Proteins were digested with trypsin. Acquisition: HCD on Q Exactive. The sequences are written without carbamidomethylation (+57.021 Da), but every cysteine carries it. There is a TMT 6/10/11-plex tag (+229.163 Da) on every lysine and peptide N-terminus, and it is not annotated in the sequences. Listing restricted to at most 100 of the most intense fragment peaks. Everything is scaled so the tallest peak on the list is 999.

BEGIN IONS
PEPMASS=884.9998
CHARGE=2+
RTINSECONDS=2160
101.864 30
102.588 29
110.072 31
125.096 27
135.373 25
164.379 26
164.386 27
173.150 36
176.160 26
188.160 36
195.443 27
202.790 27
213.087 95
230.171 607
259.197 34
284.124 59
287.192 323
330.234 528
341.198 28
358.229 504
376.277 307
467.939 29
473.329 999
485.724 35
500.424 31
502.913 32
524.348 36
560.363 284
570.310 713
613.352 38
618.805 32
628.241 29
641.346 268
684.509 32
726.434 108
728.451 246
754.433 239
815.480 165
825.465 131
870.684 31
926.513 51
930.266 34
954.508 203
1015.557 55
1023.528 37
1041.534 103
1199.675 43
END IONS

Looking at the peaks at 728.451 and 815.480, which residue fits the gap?
Observed difference: 87.029. Matching residue: serine (S). Residue mass: 87.032.

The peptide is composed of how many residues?
14 residues in total.

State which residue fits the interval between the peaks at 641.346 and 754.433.
The gap comes to 113.087. The residue that fits is leucine or isoleucine (L/I), residue mass 113.084.

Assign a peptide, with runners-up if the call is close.
* GAPN(+0.98)ALAESPASPK (confidence 0.98)

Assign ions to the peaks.
376.277 (y1), 473.329 (y2), 560.363 (y3), 728.451 (y5), 815.480 (y6), 1015.557 (y8), 1199.675 (y10), 287.192 (b1), 358.229 (b2), 570.310 (b4), 641.346 (b5), 754.433 (b6), 825.465 (b7), 954.508 (b8), 1041.534 (b9), 926.513 (y7-H2O), 1023.528 (b9-H2O), 259.197 (a1), 330.234 (a2), 613.352 (a5), 726.434 (a6), 213.087 (int(PN(+0.98))), 284.124 (int(APN(+0.98))), 230.171 (whole tag)

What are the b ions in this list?
b1, b2, b4, b5, b6, b7, b8 and b9.

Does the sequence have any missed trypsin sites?
No, none.

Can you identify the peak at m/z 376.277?
mz=376.277; ion=y1; description=the last residue (K), charge 1+

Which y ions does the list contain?
y1, y2, y3, y5, y6, y8 and y10.